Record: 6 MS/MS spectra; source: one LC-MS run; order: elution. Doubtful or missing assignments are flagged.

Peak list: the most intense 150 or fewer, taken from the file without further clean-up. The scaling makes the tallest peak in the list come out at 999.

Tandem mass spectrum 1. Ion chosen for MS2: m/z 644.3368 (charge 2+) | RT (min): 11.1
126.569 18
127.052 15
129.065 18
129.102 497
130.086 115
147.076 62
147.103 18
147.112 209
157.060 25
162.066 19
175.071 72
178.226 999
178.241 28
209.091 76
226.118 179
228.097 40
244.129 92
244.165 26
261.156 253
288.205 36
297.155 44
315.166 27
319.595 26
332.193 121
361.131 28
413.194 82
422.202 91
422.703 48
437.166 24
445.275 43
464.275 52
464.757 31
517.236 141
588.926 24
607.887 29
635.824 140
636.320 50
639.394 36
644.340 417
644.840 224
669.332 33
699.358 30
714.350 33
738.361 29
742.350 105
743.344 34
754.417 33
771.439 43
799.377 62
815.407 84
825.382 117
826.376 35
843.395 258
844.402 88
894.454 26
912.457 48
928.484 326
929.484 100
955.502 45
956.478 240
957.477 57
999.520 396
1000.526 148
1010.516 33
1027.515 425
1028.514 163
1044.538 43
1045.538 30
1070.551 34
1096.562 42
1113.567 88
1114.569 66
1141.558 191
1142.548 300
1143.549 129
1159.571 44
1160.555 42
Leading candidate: SSADRPQTLANK (0.99)
Annotation: {"147.112": "y1", "261.156": "y2", "332.193": "y3", "445.275": "y4", "771.439": "y7", "464.275": "y8++", "175.071": "b2", "361.131": "b4", "517.236": "b5", "742.350": "b7", "843.395": "b8", "422.202": "b8++", "956.478": "b9", "1027.515": "b10", "1141.558": "b11", "129.102": "y1-H2O", "130.086": "y1-NH3", "244.129": "y2-NH3", "315.166": "y3-NH3", "754.417": "y7-NH3", "1096.562": "y10-NH3", "157.060": "b2-H2O", "228.097": "b3-H2O", "825.382": "b8-H2O", "413.194": "b8-H2O++", "147.076": "a2", "714.350": "a7", "928.484": "a9", "999.520": "a10", "1113.567": "a11", "635.824": "p-NH3++", "644.340": "p++", "226.118": "internal-PQ", "422.703": "b8++ iso1", "636.320": "p-NH3++ iso1", "644.840": "p++ iso1", "844.402": "b8 iso1", "929.484": "a9 iso1", "957.477": "b9 iso1", "1000.526": "a10 iso1", "1028.514": "b10 iso1", "1114.569": "a11 iso1"}

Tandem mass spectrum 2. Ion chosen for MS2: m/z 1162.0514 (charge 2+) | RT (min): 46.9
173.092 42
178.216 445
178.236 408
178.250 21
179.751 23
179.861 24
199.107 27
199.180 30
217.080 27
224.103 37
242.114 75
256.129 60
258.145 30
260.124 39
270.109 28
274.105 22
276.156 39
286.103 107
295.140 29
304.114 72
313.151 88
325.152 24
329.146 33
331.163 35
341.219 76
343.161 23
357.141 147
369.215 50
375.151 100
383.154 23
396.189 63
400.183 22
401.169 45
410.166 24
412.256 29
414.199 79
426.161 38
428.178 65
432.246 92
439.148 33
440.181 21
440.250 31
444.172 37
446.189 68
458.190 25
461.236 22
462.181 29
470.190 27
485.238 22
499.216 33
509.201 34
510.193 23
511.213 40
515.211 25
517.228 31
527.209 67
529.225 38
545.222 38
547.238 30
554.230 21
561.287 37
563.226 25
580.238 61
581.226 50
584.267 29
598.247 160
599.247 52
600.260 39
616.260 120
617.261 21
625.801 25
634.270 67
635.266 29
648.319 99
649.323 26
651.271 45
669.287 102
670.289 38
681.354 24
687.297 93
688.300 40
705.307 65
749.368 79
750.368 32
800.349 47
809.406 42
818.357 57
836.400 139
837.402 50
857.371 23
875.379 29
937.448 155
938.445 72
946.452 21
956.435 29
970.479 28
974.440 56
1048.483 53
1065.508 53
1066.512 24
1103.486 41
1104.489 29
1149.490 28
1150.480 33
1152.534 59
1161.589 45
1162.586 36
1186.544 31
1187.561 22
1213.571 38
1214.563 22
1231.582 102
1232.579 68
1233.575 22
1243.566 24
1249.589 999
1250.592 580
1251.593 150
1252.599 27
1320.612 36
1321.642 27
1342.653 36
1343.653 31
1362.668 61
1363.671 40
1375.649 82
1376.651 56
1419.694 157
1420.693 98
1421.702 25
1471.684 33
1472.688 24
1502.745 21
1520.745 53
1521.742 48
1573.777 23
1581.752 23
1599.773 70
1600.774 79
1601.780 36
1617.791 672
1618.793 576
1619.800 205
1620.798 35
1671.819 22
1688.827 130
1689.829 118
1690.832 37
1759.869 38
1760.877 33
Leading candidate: SDTASTAAPTGLPSQTSTSEGVEK selected as M+1 (0.99)
Annotation: {"276.156": "y2", "432.246": "y4", "561.287": "y5", "648.319": "y6", "749.368": "y7", "836.400": "y8", "937.448": "y9", "1065.508": "y10", "1152.534": "y11", "1249.589": "y12", "1362.668": "y13", "1419.694": "y14", "1520.745": "y15", "1617.791": "y16", "809.406": "y16++", "1688.827": "y17", "1759.869": "y18", "304.114": "b3", "375.151": "b4", "462.181": "b5", "563.226": "b6", "634.270": "b7", "705.307": "b8", "258.145": "y2-H2O", "1048.483": "y10-NH3", "1231.582": "y12-H2O", "1502.745": "y15-H2O", "1599.773": "y16-H2O", "1600.774": "y16-NH3", "1671.819": "y17-NH3", "286.103": "b3-H2O", "357.141": "b4-H2O", "444.172": "b5-H2O", "545.222": "b6-H2O", "616.260": "b7-H2O", "687.297": "b8-H2O", "173.092": "internal-TA", "199.107": "internal-PT", "217.080": "internal-DT", "242.114": "internal-TAS-H2O", "256.129": "internal-PTG", "260.124": "internal-TAS", "274.105": "internal-SEG", "295.140": "internal-PSQ-H2O", "313.151": "internal-PSQ", "331.163": "internal-ASTA", "369.215": "internal-PTGL", "414.199": "internal-PSQT", "617.261": "b7-H2O iso1", "649.323": "y6 iso1", "688.300": "b8-H2O iso1", "750.368": "y7 iso1", "837.402": "y8 iso1", "938.445": "y9 iso1", "1066.512": "y10 iso1", "1232.579": "y12-H2O iso1", "1233.575": "y12-H2O iso2", "1250.592": "y12 iso1", "1251.593": "y12 iso2", "1252.599": "y12 iso3", "1363.671": "y13 iso1", "1420.693": "y14 iso1", "1421.702": "y14 iso2", "1521.742": "y15 iso1", "1601.780": "y16-NH3 iso1", "1618.793": "y16 iso1", "1619.800": "y16 iso2", "1620.798": "y16 iso3", "1689.829": "y17 iso1", "1690.832": "y17 iso2", "1760.877": "y18 iso1"}

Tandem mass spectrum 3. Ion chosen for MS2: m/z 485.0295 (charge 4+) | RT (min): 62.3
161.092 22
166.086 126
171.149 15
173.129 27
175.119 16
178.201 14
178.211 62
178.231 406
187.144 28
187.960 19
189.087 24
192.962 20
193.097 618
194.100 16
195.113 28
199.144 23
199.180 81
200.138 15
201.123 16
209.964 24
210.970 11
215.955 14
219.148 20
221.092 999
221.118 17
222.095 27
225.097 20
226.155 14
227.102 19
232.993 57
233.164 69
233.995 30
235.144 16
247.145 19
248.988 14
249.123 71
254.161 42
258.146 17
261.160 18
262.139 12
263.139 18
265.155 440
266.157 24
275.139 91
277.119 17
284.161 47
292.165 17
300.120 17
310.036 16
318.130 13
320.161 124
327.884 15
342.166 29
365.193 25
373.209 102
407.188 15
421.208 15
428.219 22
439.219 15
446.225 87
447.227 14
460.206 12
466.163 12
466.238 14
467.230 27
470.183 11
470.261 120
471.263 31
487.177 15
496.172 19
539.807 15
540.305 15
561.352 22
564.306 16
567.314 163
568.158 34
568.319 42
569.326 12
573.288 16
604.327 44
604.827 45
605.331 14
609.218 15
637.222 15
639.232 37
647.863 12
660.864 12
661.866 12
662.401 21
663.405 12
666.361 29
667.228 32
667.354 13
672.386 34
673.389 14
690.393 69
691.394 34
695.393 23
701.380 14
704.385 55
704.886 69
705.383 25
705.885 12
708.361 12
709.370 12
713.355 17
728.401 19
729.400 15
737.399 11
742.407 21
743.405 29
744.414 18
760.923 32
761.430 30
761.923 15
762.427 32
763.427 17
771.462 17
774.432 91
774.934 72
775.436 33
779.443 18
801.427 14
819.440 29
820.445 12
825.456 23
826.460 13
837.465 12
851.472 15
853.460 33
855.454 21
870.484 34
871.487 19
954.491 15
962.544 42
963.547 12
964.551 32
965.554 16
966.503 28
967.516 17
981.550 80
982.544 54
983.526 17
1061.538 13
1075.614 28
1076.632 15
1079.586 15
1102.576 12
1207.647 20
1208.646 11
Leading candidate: LISTLSIPRPDAPKPSDK selected as M+2 (0.65)
Annotation: {"262.139": "y2", "446.225": "y4", "742.407": "y7", "954.491": "y9", "1207.647": "y11", "604.327": "y11++", "660.864": "y12++", "704.385": "y13++", "760.923": "y14++", "166.086": "y3-H2O++", "428.219": "y4-H2O", "672.386": "b13-H2O++", "199.180": "a2", "447.227": "y4 iso1", "604.827": "y11++ iso1", "605.331": "y11++ iso2", "704.886": "y13++ iso1", "705.383": "y13++ iso2", "705.885": "y13++ iso3", "743.405": "y7 iso1", "744.414": "y7 iso2", "761.430": "y14++ iso1", "1208.646": "y11 iso1"}

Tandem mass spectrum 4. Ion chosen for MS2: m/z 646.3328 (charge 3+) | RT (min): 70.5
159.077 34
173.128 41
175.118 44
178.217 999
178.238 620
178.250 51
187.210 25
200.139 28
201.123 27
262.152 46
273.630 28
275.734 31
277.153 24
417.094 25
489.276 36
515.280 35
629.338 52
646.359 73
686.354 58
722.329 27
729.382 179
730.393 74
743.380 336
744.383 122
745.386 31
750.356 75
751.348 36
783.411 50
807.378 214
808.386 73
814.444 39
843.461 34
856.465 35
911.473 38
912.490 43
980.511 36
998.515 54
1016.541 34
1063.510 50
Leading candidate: KATVDVDLSSLGGGM(ox)NISR selected as M+1 (0.99)
Annotation: {"175.118": "y1", "262.152": "y2", "489.276": "y4", "750.356": "y7", "807.378": "y8", "200.139": "b2", "515.280": "b5", "729.382": "b7", "1016.541": "b10", "629.338": "y6-CH4SO", "686.354": "y7-CH4SO", "743.380": "y8-CH4SO", "856.465": "y9-CH4SO", "911.473": "b9-H2O", "998.515": "b10-H2O", "744.383": "y8-CH4SO iso1", "745.386": "y8-CH4SO iso2", "808.386": "y8 iso1"}

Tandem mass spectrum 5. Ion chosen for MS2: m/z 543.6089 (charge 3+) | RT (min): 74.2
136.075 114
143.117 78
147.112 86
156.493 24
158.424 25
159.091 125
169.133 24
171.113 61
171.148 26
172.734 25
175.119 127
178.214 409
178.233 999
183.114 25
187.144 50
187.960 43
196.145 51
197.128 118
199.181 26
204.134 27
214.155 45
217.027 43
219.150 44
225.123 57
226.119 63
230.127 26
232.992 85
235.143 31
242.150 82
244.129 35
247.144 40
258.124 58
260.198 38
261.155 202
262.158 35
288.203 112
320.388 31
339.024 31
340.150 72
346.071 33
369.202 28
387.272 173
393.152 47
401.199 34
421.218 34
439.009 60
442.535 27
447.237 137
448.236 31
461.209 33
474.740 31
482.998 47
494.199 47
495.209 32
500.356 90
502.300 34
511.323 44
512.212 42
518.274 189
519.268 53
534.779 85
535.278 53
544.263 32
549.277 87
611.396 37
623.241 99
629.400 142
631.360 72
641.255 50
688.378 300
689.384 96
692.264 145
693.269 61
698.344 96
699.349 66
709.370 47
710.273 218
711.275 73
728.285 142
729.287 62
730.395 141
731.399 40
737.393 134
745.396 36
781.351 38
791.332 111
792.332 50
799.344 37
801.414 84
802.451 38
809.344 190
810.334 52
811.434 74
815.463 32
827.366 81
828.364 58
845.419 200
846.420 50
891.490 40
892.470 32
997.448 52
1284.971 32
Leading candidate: EGSHTESVLGLAWNK selected as M+1 (0.99)
Annotation: {"147.112": "y1", "261.155": "y2", "447.237": "y3", "518.274": "y4", "631.360": "y5", "688.378": "y6", "512.212": "b5", "641.255": "b6", "728.285": "b7", "827.366": "b8", "997.448": "b10", "244.129": "y2-NH3", "393.152": "b4-H2O", "494.199": "b5-H2O", "623.241": "b6-H2O", "710.273": "b7-H2O", "809.344": "b8-H2O", "242.150": "internal-GLA", "159.091": "W immonium", "262.158": "y2 iso1", "448.236": "y3 iso1", "689.384": "y6 iso1", "711.275": "b7-H2O iso1", "729.287": "b7 iso1", "828.364": "b8 iso1"}

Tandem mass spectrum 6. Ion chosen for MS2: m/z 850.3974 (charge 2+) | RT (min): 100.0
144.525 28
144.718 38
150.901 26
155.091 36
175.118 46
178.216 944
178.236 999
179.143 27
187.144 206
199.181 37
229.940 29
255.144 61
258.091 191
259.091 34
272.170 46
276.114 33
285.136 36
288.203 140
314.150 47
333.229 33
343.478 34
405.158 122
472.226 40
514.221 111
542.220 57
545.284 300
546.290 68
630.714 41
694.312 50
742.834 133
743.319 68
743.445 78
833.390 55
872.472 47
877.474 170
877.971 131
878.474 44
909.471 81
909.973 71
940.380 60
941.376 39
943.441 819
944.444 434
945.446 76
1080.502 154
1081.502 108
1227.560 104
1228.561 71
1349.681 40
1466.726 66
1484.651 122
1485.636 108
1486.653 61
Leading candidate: TLPC(cam)FHPWDWSPR selected as M+1 (0.99)
Annotation: {"175.118": "y1", "272.170": "y2", "545.284": "y4", "943.441": "y7", "1080.502": "y8", "1227.560": "y9", "694.312": "y10++", "1484.651": "y11", "742.834": "y11++", "472.226": "b4", "255.144": "y2-NH3", "187.144": "a2", "405.158": "internal-PC(cam)F", "542.220": "internal-PC(cam)FH", "546.290": "y4 iso1", "944.444": "y7 iso1", "945.446": "y7 iso2", "1081.502": "y8 iso1", "1228.561": "y9 iso1"}

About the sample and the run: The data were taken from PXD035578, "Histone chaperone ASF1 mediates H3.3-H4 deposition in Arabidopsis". The biological source of the sample is Arabidopsis thaliana. The study asks whether the Arabidopsis histone chaperone ASF1 works with the HIRA (H3.3) or CAF-1 (H3.1) deposition pathway. Immunoprecipitation-mass spectrometry of tagged ASF1A and ASF1B from inflorescences identified interacting proteins, alongside genetic, chromatin and transcriptomic analyses of asf1 mutants. Conditions of this sample: strain: Col-0; method: IP-MS, 140 min gradient, Orbitrap. Protease: trypsin. Fragmentation method: HCD.